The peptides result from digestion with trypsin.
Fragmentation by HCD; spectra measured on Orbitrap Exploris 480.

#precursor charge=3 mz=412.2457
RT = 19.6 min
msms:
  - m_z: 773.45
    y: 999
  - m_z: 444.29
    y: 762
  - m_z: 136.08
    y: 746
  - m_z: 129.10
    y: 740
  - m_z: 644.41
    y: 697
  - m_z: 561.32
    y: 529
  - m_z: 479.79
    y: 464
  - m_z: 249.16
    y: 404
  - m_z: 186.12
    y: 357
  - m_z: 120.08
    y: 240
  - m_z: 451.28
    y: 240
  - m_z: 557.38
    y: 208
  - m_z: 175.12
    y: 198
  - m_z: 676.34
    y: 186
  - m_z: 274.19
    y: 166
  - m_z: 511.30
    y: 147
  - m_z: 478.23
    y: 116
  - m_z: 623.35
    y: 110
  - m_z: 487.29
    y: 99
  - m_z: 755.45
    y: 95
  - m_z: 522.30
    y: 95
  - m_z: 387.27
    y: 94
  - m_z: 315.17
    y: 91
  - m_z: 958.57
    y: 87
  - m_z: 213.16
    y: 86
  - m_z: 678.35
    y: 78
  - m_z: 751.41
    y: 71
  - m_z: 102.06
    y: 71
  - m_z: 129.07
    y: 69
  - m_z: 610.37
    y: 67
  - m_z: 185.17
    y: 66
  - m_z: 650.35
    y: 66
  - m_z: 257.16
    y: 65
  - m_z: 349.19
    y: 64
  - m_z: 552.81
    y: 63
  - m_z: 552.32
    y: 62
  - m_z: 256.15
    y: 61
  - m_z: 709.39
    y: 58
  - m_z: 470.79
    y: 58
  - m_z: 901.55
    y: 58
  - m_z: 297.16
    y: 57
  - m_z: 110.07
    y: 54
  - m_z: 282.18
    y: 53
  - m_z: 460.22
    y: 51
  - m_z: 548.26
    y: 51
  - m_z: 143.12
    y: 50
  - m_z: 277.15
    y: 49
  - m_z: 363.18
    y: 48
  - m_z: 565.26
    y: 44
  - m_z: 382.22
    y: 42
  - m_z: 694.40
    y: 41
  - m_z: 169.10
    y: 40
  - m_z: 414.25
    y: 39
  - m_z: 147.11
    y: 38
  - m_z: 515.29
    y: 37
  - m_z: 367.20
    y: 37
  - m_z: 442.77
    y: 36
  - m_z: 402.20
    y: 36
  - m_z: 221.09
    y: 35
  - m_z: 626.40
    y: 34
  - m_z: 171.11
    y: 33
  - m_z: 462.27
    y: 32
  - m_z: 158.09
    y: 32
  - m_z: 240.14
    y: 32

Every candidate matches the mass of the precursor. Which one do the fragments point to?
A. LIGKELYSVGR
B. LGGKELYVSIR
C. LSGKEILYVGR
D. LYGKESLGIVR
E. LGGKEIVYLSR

D

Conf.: 99%
Ion assignments: 102.06: Imm-E | 136.08: Imm-Y | 143.12: internal LG-CO | 158.09: y1-NH3 | 171.11: internal LG | 175.12: y1 | 185.17: internal IV-CO | 186.12: internal GK | 213.16: internal IV | 221.09: internal YG | 249.16: a2 | 257.16: y2-NH3 | 274.19: y2 | 277.15: b2 | 297.16: internal GKE-H2O | 315.17: internal GKE | 349.19: internal YGK | 387.27: y3 | 402.20: internal GKES | 442.77: y8-NH3(2+) | 444.29: y4 | 451.28: y8(2+) | 462.27: b4 | 470.79: y9-H2O(2+) | 478.23: internal YGKE | 479.79: y9(2+) | 552.32: y10-H2O(2+) | 552.81: y10-NH3(2+) | 557.38: y5 | 561.32: y10(2+) | 626.40: y6-H2O | 644.41: y6 | 678.35: b6 | 755.45: y7-H2O | 773.45: y7 | 901.55: y8 | 958.57: y9